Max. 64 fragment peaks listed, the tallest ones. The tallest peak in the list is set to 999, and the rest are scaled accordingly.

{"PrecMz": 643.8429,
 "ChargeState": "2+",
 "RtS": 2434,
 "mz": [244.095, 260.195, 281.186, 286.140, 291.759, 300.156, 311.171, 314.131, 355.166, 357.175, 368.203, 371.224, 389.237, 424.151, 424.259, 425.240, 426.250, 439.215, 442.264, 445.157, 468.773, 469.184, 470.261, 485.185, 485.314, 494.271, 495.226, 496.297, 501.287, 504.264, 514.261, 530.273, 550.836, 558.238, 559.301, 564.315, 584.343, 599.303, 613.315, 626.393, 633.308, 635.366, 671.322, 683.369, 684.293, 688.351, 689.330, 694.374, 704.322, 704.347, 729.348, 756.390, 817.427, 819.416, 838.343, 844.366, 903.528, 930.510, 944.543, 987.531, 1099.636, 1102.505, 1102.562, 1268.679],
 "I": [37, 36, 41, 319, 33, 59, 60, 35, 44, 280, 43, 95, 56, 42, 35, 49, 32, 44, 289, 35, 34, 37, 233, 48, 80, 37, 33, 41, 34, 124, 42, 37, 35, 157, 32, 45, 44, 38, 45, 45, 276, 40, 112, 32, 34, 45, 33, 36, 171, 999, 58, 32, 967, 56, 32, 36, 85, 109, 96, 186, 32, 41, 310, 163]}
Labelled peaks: 260.195: y2+, 389.237: y3+, 504.264: y4+, 633.308: y5+, 704.347: y6+, 817.427: y7+, 930.510: y8+, 987.531: y9+, 494.271: y9++, 1102.562: y10+, 300.156: b3+, 357.175: b4+, 470.261: b5+, 371.224: y3-H2O+, 442.264: a5+, 286.140: int. LDG, 445.157: int. AEDE
Sequences that fit:
1. ALDGLLAEDELK	90%
2. AIDGLLAEDELK	10%
Molecular formula: C56H95N13O21 | Theoretical neutral mass: 1285.6765 Da | Precursor mass error: -4.1 ppm | Matched intensity: 64% | Bonds covered: 9 of 11 | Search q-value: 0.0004 | From protein: Cytochrome c-type biogenesis protein ccmI (CCNA_02850, A0A0H3CBP2) | Residues: 50-61 | Precursor neutral mass: 1285.671 Da | Specificity: one end was not made by the enzyme | Order not shown by the fragments: A1-L2, L11-K12

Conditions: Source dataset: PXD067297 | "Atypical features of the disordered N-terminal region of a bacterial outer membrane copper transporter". The sample was prepared from Caulobacter vibrioides NA1000. Conditions of this sample: strain: NA1000; medium: PYE. Enzyme used for proteolysis: trypsin. These spectra were measured on timsTOF Pro.